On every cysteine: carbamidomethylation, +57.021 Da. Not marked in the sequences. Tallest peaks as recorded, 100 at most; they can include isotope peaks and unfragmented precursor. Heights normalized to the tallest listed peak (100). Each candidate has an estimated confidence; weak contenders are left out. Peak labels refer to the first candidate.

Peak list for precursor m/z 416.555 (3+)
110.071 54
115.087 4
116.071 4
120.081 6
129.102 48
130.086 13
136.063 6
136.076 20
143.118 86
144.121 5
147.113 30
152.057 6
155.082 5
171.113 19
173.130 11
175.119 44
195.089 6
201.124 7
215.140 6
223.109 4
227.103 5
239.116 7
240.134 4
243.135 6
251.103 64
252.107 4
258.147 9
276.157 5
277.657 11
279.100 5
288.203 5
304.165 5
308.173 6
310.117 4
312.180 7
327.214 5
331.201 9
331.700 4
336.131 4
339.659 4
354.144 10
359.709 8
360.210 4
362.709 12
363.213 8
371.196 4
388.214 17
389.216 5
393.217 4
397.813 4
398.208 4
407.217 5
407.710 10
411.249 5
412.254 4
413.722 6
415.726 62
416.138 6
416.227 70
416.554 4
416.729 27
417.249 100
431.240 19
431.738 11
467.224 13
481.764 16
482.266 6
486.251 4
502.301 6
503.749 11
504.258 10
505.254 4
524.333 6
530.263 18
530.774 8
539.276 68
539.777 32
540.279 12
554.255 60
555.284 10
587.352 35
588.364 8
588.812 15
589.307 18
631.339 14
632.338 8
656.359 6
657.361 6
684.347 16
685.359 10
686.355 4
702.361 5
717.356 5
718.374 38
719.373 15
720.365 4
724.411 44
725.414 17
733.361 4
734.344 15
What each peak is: 175.119 y1 +R, 288.203 y2 +L, 587.352 y5 +GEI, 724.411 y6 +H, 362.709 y6^2, 431.240 y7^2 +H, 481.764 y8^2 +T, 539.276 y9^2 +D, 588.812 y10^2 +V, 171.113 b2 +AV, 143.118 a2, 258.147 a3, 416.554 prec^3, 336.131 int(DTH-H2O), 354.144 int(DTH), 110.071 immonium H, 144.121 a2 13C, 363.213 y6^2 13C, 431.738 y7^2 13C, 482.266 y8^2 13C, 539.777 y9^2 13C, 540.279 y9^2 13C2, 725.414 y6 13C
Peptide candidates: {"AVDTHHGEILR": 0.99}
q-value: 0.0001 | Source protein: Scavenger receptor class A member 3 (Scara3, Q8C850) | Location: 440-450 | Species: Mus musculus

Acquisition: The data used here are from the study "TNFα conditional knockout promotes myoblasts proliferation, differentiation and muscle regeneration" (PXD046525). Species sampled: Mus musculus. Sample details: material: primary myoblasts; genotype: floxed control (Tnf flox); time: 2 days differentiation; extract: nuclear protein fraction. Proteolytic enzyme: trypsin. Spectra from Orbitrap Exploris 480, fragmentation method HCD.